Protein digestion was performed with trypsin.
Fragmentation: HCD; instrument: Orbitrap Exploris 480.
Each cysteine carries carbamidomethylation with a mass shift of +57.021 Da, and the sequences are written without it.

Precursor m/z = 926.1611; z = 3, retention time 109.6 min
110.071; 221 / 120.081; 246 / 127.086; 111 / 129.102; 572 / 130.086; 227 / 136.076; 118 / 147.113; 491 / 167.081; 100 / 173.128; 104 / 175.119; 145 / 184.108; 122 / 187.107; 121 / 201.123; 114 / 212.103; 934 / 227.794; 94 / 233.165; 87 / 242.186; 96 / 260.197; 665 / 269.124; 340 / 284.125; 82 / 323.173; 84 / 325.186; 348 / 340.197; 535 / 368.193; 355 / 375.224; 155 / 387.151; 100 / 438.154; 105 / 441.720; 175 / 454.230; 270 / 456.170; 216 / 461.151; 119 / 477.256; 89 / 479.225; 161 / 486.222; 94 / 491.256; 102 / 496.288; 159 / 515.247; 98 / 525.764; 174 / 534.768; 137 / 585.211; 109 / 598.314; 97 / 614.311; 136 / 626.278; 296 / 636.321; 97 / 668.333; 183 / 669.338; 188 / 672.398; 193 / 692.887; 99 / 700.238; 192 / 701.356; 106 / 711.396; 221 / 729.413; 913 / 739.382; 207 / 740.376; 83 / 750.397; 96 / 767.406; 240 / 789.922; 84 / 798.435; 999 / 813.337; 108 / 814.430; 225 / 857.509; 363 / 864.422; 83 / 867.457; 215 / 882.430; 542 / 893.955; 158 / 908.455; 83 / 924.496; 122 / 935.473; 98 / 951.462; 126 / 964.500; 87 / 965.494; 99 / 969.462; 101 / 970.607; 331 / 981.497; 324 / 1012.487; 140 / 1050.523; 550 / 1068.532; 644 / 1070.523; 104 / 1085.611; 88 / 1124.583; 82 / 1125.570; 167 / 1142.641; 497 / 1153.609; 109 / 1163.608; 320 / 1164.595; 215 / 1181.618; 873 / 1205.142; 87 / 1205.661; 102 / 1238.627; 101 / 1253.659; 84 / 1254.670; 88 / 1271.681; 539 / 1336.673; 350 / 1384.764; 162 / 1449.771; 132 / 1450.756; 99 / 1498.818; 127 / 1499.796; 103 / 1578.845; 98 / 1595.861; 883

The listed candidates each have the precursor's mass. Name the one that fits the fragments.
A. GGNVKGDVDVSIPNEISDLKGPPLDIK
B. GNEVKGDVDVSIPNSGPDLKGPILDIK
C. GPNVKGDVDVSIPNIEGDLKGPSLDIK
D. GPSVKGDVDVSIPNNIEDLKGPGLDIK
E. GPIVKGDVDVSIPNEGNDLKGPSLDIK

Option C, GPNVKGDVDVSIPNIEGDLKGPSLDIK. Series b and y, matched ions: 4 for A, 3 for B, 28 for C, 4 for D and 10 for E.

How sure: confident, 99%
Peak identities: 798.435 = y15²⁺, 212.103 = internal PN, 729.413 = y7, 1595.861 = y15, 1181.618 = b12, 260.197 = y2, 1068.532 = b11, 129.102 = y1-H2O, 1050.523 = b11-H2O, 882.430 = b9, 1271.681 = y12, 340.197 = a4, 1142.641 = y11, 147.113 = y1, 857.509 = y8, 368.193 = b4, 325.186 = internal IPN, 269.124 = b3, 981.497 = b10, 1163.608 = b12-H2O, 626.278 = internal PNIEGD, 454.230 = internal PNIE, 767.406 = b8, 130.086 = y1-NH3, 711.396 = y7-H2O, 1164.595 = b12-NH3, 672.398 = y6, 668.333 = b7, 441.720 = b9²⁺, 525.764 = b11-H2O²⁺, 1384.764 = y13, 496.288 = b5, 375.224 = y3, 534.768 = b11²⁺, 1498.818 = y14, 184.108 = internal PN-CO, 187.107 = internal VS, 201.123 = internal SI, 127.086 = a2, 173.128 = internal SI-CO, 491.256 = b10²⁺, 387.151 = internal GDVD, 692.887 = y13²⁺, 1578.845 = y15-NH3, 242.186 = y2-H2O, 1254.670 = y24²⁺, 1085.611 = y10, 1205.142 = y23²⁺, 1253.659 = y12-H2O, 789.922 = y15-NH3²⁺, 864.422 = b9-H2O